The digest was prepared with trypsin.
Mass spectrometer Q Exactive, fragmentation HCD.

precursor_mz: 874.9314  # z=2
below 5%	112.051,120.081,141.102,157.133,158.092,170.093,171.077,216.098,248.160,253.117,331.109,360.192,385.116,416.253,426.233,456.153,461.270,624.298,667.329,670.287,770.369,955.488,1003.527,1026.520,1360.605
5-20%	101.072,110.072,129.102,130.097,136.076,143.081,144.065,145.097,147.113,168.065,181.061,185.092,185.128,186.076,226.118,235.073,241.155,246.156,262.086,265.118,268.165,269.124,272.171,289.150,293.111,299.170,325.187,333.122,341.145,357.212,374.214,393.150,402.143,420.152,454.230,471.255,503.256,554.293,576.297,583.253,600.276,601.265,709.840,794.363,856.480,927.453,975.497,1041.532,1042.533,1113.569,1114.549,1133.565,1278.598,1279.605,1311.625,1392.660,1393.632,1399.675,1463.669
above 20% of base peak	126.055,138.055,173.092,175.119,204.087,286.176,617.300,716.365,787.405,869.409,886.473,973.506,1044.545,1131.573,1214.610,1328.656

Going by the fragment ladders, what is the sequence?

The 2+ precursor at m/z 874.9314 corresponds to a neutral mass of 1747.848 Da.

y series, C-terminal end first, starting from the mass of water plus a proton (19.018):
y1 175.119: +156.101 = R
y2 246.156: +71.037 = A
y3 374.214: +128.058 = Q
y4 503.256: +129.042 = E
y5 617.300: +114.044 = N
y6 716.365: +99.065 = V
y7 787.405: +71.040 = A
y8 886.473: +99.068 = V
y9 973.506: +87.033 = S
y10 1044.545: +71.039 = A
y11 1131.573: +87.028 = S
y12 1278.598: +147.025 = M(+15.99)
y13 1392.660: +114.062 = N
The whole peptide (MH+) lies 356.20 above the last y ion, matching residues not identified by this step

The b ions, taken from the N-terminus, build up from a proton (1.007):
b2 173.092: +172.085 = possibly A + T (order not shown)
b3 286.176: +113.084 = L/I
b4 357.212: +71.036 = A
b5 471.255: +114.043 = N

Combined: <172.085>LANM(+15.99)SASVAVNEQAR. These steps give only the mass of each gap. Read L as L or I.

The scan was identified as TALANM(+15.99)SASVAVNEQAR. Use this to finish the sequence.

- TA: calculated 172.085, observed 172.085
Its calculated mass is 1747.852 Da, and the precursor gives 1747.848.

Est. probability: 99%
Peak labels: 101.07 = immonium Q, 145.10 = a2+, 157.13 = internal AL-CO, 158.09 = y1-NH3+, 173.09 = b2+, 175.12 = y1+, 185.13 = internal AL, 235.07 = internal M(+15.99)S, 246.16 = y2+, 262.09 = internal NM(+15.99), 268.17 = b3-H2O+, 286.18 = b3+, 299.17 = internal LAN, 333.12 = internal ANM(+15.99), 357.21 = b4+, 374.21 = y3+, 420.15 = internal ANM(+15.99)S, 454.23 = b5-NH3+, 471.26 = b5+, 503.26 = y4+, 554.29 = b6-CH4SO+, 600.28 = b6-H2O+, 601.27 = b6-NH3+, 617.30 = y5+, 716.37 = y6+, 787.41 = y7+, 886.47 = y8+, 955.49 = y9-H2O+, 973.51 = y9+, 1044.55 = y10+, 1113.57 = y11-H2O+, 1114.55 = b12-H2O+, 1131.57 = y11+, 1214.61 = y12-CH4SO+, 1278.60 = y12+, 1279.61 = y12+ 13C, 1328.66 = y13-CH4SO+, 1392.66 = y13+